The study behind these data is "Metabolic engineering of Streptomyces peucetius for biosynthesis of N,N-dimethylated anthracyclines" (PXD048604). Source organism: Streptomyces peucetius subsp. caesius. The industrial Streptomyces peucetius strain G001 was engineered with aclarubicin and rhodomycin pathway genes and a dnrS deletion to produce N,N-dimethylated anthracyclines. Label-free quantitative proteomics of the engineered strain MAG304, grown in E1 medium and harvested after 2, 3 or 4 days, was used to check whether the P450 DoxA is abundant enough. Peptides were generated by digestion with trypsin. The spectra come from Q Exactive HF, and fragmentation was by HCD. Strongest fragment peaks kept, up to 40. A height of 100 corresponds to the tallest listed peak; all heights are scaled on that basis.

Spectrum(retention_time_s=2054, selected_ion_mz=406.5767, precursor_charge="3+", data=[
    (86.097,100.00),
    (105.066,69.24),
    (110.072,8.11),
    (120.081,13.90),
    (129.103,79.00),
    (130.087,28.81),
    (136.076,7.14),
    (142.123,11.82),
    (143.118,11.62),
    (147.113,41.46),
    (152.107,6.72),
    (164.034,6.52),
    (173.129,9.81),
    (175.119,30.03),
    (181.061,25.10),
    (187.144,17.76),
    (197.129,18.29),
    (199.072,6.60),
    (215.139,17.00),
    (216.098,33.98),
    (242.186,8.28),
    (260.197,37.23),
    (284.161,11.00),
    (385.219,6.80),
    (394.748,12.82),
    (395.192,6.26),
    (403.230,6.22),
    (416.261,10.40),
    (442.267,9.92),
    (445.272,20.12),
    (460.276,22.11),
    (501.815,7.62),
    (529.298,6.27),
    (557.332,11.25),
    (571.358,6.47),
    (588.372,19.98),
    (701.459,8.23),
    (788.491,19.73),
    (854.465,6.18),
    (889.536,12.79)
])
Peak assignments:
y1 147.113
y2 260.197
y4 460.276
y5 588.372
y6 701.459
y7 788.491
y7 2+ 394.748
y8 889.536
y8 2+ 445.272
y9 2+ 501.815
b2 216.098
y1-H2O 129.103
y1-NH3 130.087
y2-H2O 242.186
y4-H2O 442.267
y10-NH3 2+ 557.332
b2-NH3 199.072
internal LT-CO 187.144
internal LT-H2O 197.129
internal LT 215.139
imm(L/I) 86.097
Leading candidate: SQLTSLKAELK
Confidence in the match: very high, 99%
Alternative assignments: none in contention
Mass error: +4.6 ppm
Stretches of unproven order: S1-Q2, A8-E9